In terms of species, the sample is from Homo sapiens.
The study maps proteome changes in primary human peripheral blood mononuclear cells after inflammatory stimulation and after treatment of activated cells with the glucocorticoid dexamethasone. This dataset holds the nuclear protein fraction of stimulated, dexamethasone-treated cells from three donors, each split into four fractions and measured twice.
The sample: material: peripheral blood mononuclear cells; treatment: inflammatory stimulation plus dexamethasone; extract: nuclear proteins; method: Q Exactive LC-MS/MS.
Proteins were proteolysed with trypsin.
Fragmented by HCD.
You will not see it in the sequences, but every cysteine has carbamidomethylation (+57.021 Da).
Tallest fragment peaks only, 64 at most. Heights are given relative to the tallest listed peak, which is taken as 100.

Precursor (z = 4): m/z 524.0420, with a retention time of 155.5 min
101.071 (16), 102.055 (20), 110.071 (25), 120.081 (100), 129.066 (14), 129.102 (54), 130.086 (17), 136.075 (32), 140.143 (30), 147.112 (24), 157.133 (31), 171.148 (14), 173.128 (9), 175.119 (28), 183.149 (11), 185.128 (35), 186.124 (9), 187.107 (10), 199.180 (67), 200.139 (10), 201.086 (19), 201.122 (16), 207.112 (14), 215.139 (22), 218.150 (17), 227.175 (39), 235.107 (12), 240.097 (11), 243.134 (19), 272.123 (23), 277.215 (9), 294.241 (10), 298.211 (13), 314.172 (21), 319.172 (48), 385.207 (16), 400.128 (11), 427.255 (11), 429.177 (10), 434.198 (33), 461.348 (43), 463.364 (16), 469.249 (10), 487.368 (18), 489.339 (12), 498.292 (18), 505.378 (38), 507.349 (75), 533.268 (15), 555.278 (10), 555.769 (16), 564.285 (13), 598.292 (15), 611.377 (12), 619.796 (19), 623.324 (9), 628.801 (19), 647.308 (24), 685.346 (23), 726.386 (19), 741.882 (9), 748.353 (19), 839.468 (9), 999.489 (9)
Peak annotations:
a2 199.180
y1-H2O 129.102
b2 227.175
imm H 110.071
y1 147.112
y11++ 685.346
internal-AEA 272.123
internal-LAE 314.172
imm E 102.055
y10++ 628.801
y6 726.386
y10-H2O++ 619.796
y1-NH3 130.086
y2 218.150
y9-NH3++ 555.769
imm Q 101.071
internal-LAEA 385.207
y2-NH3 201.122
y5 598.292
internal-LLA 298.211
y9++ 564.285
b6 611.377
internal-LLAE 427.255
y2-H2O 200.139
y9-H2O++ 555.278
y4 469.249
y7 839.468
y8 999.489
y12++ 741.882
Top hit: LLLAEALLEQCLKENHAK
ID confidence: confident, 99%
Other possibilities: none
Calculated monoisotopic mass: 2092.1351 Da
Precursor mass error: +1.8 ppm
Explained intensity: 41%
Backbone bonds with an ion: 12 of 17
Precursor neutral mass: 2092.139 Da
Residues whose order the peaks leave open: L3-A6, N15-H16